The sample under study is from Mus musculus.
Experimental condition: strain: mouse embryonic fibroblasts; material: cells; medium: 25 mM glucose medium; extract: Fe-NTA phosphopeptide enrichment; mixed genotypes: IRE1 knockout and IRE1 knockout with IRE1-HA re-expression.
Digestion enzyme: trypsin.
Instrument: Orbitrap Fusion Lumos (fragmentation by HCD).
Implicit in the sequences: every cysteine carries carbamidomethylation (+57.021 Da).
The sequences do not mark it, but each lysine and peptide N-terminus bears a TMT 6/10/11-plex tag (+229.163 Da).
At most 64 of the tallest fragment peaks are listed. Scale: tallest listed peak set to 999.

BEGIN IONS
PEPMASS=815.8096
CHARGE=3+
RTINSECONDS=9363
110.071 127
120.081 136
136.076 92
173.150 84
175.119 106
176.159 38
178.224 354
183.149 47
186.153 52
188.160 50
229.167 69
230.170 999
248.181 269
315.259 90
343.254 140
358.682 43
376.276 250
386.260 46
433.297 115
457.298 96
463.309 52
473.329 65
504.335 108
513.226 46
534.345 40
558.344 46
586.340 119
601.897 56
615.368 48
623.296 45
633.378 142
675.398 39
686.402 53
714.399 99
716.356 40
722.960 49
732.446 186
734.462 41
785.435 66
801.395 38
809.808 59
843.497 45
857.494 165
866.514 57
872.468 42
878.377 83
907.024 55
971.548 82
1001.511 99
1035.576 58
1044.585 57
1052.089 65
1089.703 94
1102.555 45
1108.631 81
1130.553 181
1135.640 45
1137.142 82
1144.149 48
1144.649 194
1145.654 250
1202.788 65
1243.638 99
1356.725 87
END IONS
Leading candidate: LNEQASEEILKVEQK
Confidence: confident
Modified residues: only the fixed ones
Elemental formula: C99[13C]12H188N23[15N]3O34
Error: -1.0 ppm
Backbone bonds with an ion: 14 of 14
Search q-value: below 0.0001
Precursor neutral mass: 2444.407 Da
Assignments: y1 +K at 376.276 | y2 +Q at 504.335 | y3 +E at 633.378 | y4 +V at 732.446 | y5 +K at 1089.703 | y6 +L at 1202.788 | y6^2 at 601.897 | y8^2 +EI at 722.960 | y11^2 +ASE at 866.514 | y14^2 +NEQ at 1052.089 | b1 +L at 343.254 | b2 +N at 457.298 | b3 +E at 586.340 | b4 +Q at 714.399 | b5 +A at 785.435 | b6 +S at 872.468 | b7 +E at 1001.511 | b8 +E at 1130.553 | b9 +I at 1243.638 | b10 +L at 1356.725 | b11^2 +K at 857.494 | b12^2 +V at 907.024 | b13^2 +E at 971.548 | b14^2 +Q at 1035.576 | y3-H2O at 615.368 | a1 at 315.259 | a3 at 558.344 | a4 at 686.402 | a8 at 1102.555 | precursor-H2O^3 at 809.808 | cleaved tag at 230.170